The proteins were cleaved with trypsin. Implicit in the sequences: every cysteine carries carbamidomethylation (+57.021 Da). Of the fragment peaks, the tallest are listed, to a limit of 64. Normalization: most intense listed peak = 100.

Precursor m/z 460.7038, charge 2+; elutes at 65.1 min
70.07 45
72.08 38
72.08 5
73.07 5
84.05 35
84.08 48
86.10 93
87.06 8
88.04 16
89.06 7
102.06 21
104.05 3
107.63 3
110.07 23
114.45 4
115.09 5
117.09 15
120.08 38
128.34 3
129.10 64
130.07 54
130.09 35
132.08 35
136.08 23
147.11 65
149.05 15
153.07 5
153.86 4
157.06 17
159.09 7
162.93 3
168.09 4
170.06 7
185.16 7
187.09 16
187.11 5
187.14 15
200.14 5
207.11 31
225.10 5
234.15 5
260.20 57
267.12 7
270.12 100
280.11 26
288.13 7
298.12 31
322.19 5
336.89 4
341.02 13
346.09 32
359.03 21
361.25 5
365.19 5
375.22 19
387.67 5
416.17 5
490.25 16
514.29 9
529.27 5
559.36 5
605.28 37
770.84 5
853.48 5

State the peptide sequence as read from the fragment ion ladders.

The precursor's neutral mass is 919.393 Da, given m/z 460.7038 and charge 2+.

y series, read from the C-terminus, starting from water plus a proton (19.018):
y1 147.11: +128.09 = K
y2 260.20: +113.09 = L/I
y3 375.22: +115.02 = D
y4 490.25: +115.03 = D
y5 605.28: +115.03 = D
From the final y ion to the full peptide (MH+): 315.12 = tentatively E + W, order unknown

These steps get as far as (315.12 Da)DDDLK, leaving the gaps open. Read L as L or I.

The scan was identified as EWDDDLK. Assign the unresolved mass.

- EW: calculated 315.122, observed 315.12
Calculated mass 919.392 Da; observed 919.393 Da.

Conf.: 0.98
Assignments: {"Imm-E-H2O": 84.05, "Imm-K-NH3": 84.08, "Imm-L/I": 86.10, "Imm-D": 88.04, "a1": 102.06, "y1-H2O": 129.10, "y1-NH3": 130.09, "y1": 147.11, "Imm-W": 159.09, "y2": 260.20, "a2": 288.13, "b2-H2O": 298.12, "internal DDD": 346.09, "y3": 375.22, "y6-NH3^2": 387.67, "y4": 490.25, "y5": 605.28}